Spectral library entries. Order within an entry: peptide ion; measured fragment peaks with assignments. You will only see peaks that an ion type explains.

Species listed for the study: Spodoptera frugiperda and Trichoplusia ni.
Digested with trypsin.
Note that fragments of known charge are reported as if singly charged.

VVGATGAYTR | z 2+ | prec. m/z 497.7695
• [136.077,2] imm Y
• [171.149,34] a2
• [175.120,3] y1
• [199.144,12] b2
• [256.165,4] b3
• [567.290,9] y5
• [668.336,12] y6
• [739.366,3] y7
• [796.394,100] y8
• [895.458,4] y9
ID confidence: secure